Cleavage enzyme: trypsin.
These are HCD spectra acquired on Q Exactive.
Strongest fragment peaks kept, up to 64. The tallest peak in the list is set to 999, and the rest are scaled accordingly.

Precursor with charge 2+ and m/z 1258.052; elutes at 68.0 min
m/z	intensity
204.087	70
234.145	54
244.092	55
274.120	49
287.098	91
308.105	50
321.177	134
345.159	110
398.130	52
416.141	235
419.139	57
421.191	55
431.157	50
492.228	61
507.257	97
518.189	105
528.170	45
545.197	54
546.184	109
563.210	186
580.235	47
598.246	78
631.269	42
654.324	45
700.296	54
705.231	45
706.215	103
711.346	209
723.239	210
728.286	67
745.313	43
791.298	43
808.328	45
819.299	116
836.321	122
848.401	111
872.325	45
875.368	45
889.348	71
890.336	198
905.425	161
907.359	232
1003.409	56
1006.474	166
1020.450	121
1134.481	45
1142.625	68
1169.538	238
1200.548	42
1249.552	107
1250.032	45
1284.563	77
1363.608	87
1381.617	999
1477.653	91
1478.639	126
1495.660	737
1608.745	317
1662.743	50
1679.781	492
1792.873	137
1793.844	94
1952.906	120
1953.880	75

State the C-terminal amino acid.
Lysine (K)

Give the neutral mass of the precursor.
Using (m/z − 1.00728) × 2, the mass is 2514.089 Da.

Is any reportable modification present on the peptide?
Yes. Modification(s): carbamidomethylation on C6.

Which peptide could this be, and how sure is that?
DGNEFC[+57.0215]IAINPDYTGHGFWSSK - 99%

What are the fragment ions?
234.145 [y2] | 321.177 [y3] | 507.257 [y4] | 654.324 [y5] | 711.346 [y6] | 848.401 [y7] | 905.425 [y8] | 1006.474 [y9] | 1169.538 [y10] | 1284.563 [y11] | 1381.617 [y12] | 1495.660 [y13] | 1608.745 [y14] | 1679.781 [y15] | 1792.873 [y16] | 1952.906 [y17] | 1200.548 [y21++] | 287.098 [b3] | 416.141 [b4] | 563.210 [b5] | 723.239 [b6] | 836.321 [b7] | 907.359 [b8] | 1020.450 [b9] | 1134.481 [b10] | 1363.608 [y12-H2O] | 1477.653 [y13-H2O] | 1478.639 [y13-NH3] | 1662.743 [y15-NH3] | 398.130 [b4-H2O] | 545.197 [b5-H2O] | 546.184 [b5-NH3] | 705.231 [b6-H2O] | 706.215 [b6-NH3] | 819.299 [b7-NH3] | 889.348 [b8-H2O] | 890.336 [b8-NH3] | 1003.409 [b9-NH3] | 808.328 [a7] | 244.092 [int. NE] | 274.120 [int. C[+57.0215]I] | 308.105 [int. FC[+57.0215]] | 345.159 [int. C[+57.0215]IA] | 421.191 [int. FC[+57.0215]I] | 492.228 [int. FC[+57.0215]IA]

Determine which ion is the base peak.
The annotation at m/z 1381.617 is y12, which stands for the last 12 residues (PDYTGHGFWSSK), charge 1+.

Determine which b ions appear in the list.
b3, b4, b5, b6, b7, b8, b9 and b10.

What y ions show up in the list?
y2, y3, y4, y5, y6, y7, y8, y9, y10, y11, y12, y13, y14, y15, y16, y17 and y21.

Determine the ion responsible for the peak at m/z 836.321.
The annotation at m/z 836.321 is b7, which stands for the first 7 residues (DGNEFCI), charge 1+.